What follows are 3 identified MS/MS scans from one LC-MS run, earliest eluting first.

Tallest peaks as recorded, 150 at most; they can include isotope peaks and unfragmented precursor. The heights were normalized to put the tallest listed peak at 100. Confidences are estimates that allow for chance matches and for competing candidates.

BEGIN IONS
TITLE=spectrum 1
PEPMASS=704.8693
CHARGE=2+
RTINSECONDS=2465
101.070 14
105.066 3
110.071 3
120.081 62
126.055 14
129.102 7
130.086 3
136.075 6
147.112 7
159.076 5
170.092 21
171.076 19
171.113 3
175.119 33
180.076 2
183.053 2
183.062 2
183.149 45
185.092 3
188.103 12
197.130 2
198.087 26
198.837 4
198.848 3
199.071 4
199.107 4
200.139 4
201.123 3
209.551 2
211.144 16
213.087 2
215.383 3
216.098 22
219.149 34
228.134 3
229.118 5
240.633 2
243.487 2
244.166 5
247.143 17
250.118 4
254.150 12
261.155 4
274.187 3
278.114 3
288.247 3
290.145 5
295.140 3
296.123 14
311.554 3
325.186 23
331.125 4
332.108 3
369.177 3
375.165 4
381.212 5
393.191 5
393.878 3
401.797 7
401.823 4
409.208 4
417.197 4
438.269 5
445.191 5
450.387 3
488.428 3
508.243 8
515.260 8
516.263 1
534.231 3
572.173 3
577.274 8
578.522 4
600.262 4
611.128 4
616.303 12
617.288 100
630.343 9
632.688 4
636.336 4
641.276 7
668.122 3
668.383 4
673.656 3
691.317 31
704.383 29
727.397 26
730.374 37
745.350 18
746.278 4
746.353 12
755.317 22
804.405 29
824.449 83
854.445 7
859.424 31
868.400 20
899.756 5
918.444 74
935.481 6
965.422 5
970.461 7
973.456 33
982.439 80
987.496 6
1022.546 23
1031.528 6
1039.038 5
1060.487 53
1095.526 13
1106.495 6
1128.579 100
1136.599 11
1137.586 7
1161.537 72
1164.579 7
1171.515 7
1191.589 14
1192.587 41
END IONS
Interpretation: GTLDPTPPPTDGIK (prob. 90%)
Order not fixed by the main ion series: G1-T2, L3-D4, P5-T6, P9-I13
Explained peaks: y1-H2O = 129.102, y1-NH3 = 130.086, y1 = 147.112, b2 = 159.076, a3 = 244.166, b3-H2O = 254.150, b4-H2O = 369.177, y6 = 630.343, y7 = 727.397, y8 = 824.449, y10 = 1022.546

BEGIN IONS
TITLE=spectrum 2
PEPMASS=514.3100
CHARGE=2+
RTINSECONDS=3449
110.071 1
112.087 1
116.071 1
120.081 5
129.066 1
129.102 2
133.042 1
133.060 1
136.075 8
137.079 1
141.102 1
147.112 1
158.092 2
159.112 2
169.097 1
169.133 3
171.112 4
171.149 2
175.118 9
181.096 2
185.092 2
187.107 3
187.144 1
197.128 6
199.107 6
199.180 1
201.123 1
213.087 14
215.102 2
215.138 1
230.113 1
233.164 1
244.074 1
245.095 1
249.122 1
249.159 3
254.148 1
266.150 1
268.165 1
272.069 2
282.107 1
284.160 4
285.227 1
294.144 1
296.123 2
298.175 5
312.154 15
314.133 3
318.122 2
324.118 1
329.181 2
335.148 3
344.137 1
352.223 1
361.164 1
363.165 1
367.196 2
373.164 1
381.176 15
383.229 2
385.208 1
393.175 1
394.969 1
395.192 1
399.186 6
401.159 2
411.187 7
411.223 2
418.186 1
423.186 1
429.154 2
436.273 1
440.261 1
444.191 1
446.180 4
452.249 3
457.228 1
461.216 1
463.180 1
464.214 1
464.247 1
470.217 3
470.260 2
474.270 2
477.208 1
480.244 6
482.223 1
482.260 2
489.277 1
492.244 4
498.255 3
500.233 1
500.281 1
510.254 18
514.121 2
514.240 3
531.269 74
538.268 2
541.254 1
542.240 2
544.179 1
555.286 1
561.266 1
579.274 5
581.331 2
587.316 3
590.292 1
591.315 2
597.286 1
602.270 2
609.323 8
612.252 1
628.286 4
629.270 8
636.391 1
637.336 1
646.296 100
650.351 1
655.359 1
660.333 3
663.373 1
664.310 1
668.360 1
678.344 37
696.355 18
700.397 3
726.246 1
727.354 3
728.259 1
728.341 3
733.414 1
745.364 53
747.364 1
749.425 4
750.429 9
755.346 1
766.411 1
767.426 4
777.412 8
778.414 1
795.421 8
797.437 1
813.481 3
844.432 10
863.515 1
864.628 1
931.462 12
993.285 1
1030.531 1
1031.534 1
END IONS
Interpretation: LTLLSPLDR (prob. 90%)
Order not fixed by the main ion series: L1-T2, P6-D8
Explained peaks: immonium R-NH3 = 112.087, y1-NH3 = 158.092, y1 = 175.118, a2 = 187.144, b2-H2O = 197.128, b2 = 215.138, y4 = 500.281, y5 = 587.316, y6 = 700.397, y7 = 813.481

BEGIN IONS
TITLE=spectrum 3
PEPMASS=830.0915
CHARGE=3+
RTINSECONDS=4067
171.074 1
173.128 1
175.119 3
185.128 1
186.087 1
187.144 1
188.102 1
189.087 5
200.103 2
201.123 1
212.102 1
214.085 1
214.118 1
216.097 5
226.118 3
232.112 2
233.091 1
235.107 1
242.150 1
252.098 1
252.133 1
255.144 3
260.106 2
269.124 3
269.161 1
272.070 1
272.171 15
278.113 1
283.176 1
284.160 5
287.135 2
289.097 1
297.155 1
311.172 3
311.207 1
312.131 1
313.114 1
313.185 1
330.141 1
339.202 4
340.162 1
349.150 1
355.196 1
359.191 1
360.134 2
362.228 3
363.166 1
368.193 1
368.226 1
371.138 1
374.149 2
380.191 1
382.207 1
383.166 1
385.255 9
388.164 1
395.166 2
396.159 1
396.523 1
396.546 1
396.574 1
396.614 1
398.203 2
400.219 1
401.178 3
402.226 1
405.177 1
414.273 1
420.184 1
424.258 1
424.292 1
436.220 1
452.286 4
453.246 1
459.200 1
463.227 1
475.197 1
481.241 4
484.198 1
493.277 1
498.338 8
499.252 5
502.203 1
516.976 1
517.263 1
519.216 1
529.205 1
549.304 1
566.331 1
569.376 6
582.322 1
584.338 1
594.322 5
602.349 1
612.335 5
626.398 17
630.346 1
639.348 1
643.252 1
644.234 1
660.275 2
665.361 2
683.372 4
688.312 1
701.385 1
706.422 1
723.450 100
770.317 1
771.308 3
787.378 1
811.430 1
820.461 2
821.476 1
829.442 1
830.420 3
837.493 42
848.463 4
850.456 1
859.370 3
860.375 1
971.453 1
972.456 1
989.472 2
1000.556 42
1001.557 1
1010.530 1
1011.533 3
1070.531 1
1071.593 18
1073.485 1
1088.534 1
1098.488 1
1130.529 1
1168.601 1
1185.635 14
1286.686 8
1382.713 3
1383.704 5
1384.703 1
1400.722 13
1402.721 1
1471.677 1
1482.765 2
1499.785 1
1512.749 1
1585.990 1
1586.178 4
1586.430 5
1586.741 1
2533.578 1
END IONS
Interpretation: TSLGGTLAQC[+57.0215]VNTNAYNPGALLPR (prob. 99%)
Order not fixed by the main ion series: T1-S2, L3-G4, G5-T6, Q9-C10
Explained peaks: b2-H2O = 171.074, int(SL-CO) = 173.128, y1 = 175.119, int(LA) = 185.128, int(NA) = 186.087, int(NT-CO) = 188.102, b2 = 189.087, int(AQ) = 200.103, int(SL) = 201.123, int(NP) = 212.102, int(VN) = 214.118, int(NT) = 216.097, int(PGA) = 226.118, int(C[+57.0215]V-CO) = 232.112, int(AY) = 235.107, int(GAL) = 242.150, y2-NH3 = 255.144, int(C[+57.0215]V) = 260.106, int(NPG) = 269.124, y2 = 272.171, int(YN) = 278.113, b3-H2O = 284.160, int(TNA) = 287.135, int(QC[+57.0215]) = 289.097, int(NTN-H2O) = 312.131, int(LAQ) = 313.185, int(NTN) = 330.141, int(PGAL) = 339.202, int(NPGA) = 340.162, int(NAY) = 349.150, b4 = 359.191, int(AQC[+57.0215]) = 360.134, y7 2+ = 362.228, y3-NH3 = 368.226, int(C[+57.0215]VN) = 374.149, y3 = 385.255, int(QC[+57.0215]V) = 388.164, b5-H2O = 398.203, int(NTNA) = 401.178, int(PGALL) = 452.286, int(AQC[+57.0215]V) = 459.200, int(C[+57.0215]VNT) = 475.197, y4 = 498.338, b6-H2O = 499.252, int(QC[+57.0215]VN) = 502.203, b6 = 517.263, y5 = 569.376, a7 = 602.349, b7-H2O = 612.335, y6 = 626.398, b7 = 630.346, b8-H2O = 683.372, b8 = 701.385, y7-NH3 = 706.422, y7 = 723.450, b9-H2O = 811.430, y8-NH3 = 820.461, y8 = 837.493, b10-H2O = 971.453, b10-H2O isotope = 972.456, b10 = 989.472, y9 = 1000.556, y9 isotope = 1001.557, b11-H2O = 1070.531, y10 = 1071.593, b11 = 1088.534, y11-NH3 = 1168.601, y11 = 1185.635, y12 = 1286.686, y13-H2O = 1382.713, y13-NH3 = 1383.704, y13-NH3 isotope = 1384.703, y13 = 1400.722, b15-NH3 = 1471.677, y14-NH3 = 1482.765, y14 = 1499.785

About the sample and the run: Sample: Schistosoma mansoni. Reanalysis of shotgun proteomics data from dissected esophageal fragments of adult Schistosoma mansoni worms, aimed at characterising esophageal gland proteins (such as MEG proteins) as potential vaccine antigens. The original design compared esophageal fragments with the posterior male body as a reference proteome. Sample details: material: esophageal fragment of adult worm; time: adult, 45 days after mouse infection. Peptides were produced with trypsin as the protease. Instrument used: Q Exactive HF.